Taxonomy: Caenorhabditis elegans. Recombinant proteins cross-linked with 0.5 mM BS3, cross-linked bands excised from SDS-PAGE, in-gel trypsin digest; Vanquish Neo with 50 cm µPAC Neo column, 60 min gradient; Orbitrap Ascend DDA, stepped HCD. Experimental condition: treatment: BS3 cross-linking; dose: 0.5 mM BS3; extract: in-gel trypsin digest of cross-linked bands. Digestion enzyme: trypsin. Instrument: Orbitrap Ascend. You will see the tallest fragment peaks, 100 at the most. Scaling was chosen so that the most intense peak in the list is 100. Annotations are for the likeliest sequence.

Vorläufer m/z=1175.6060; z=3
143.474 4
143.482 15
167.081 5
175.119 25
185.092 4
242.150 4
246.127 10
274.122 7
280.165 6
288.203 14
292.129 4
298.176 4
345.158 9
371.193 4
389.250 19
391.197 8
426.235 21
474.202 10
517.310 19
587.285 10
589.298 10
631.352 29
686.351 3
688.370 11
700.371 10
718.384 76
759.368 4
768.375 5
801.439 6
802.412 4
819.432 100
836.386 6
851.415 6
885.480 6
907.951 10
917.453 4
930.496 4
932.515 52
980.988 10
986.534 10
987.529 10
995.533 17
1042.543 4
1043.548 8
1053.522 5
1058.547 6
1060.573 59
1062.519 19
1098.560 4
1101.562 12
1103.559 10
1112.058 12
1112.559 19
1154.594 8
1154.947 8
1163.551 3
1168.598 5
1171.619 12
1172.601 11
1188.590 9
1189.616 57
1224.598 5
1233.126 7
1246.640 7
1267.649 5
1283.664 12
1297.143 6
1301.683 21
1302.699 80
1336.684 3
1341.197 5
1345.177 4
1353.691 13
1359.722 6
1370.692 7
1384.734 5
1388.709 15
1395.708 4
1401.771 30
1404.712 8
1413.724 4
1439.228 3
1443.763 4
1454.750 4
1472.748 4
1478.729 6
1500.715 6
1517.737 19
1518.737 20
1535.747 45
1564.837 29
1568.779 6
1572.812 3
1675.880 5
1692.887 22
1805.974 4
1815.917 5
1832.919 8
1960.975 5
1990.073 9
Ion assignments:
m/z 167.081: internal PS-H2O
m/z 175.119: y1+
m/z 185.092: internal PS
m/z 242.150: internal IQ
m/z 246.127: a2+
m/z 274.122: b2+
m/z 280.165: internal PSI-H2O
m/z 288.203: y2+
m/z 292.129: internal QY
m/z 298.176: internal PSI
m/z 345.158: b3+
m/z 371.193: internal LEQ
m/z 389.250: y3+
m/z 391.197: internal QYV
m/z 426.235: internal PSIQ
m/z 474.202: b4+
m/z 517.310: y4+
m/z 587.285: b5+
m/z 589.298: internal PSIQY
m/z 631.352: y5+
m/z 686.351: b12-NH3++
m/z 688.370: internal PSIQYV
m/z 700.371: b6+
m/z 718.384: y6+
m/z 759.368: b13-H2O++
m/z 768.375: b13++
m/z 802.412: y7-NH3+
m/z 819.432: y7+
m/z 851.415: b15-H2O++
m/z 885.480: b7+
m/z 907.951: b16-H2O++
m/z 932.515: y8+
m/z 980.988: b17++
m/z 986.534: b8+
m/z 987.529: b8+ isotope
m/z 995.533: y17++
m/z 1043.548: y9-NH3+
m/z 1053.522: b18-H2O++
m/z 1060.573: y9+
m/z 1062.519: b18++
m/z 1101.562: b9+
m/z 1112.058: b19++
m/z 1112.559: y19++
m/z 1168.598: b20++
m/z 1188.590: b10+
m/z 1189.616: y10+
m/z 1224.598: b21-NH3++
m/z 1233.126: b21++
m/z 1283.664: b11-H2O+
m/z 1297.143: b22++
m/z 1301.683: b11+
m/z 1302.699: y11+
m/z 1345.177: b23-NH3++
m/z 1353.691: b23++
m/z 1370.692: b12-H2O+
m/z 1384.734: y12-NH3+
m/z 1388.709: b12+
m/z 1395.708: b24-NH3++
m/z 1401.771: y12+
m/z 1404.712: y24-NH3++
m/z 1439.228: b25-NH3++
m/z 1517.737: b13-H2O+
m/z 1518.737: b13-H2O+ isotope
m/z 1535.747: b13+
m/z 1564.837: y13+
m/z 1568.779: b27++
m/z 1692.887: y14+
m/z 1805.974: y15+
m/z 1832.919: b16+
m/z 1960.975: b17+
m/z 1990.073: y17+
Best hit: C(+57.02)LAEILK(+57.02)TDSLSM(+15.99)PSIQYVLEQLTSNQTLR
Probability correct: 75%
Neutral mass: 3523.796 Da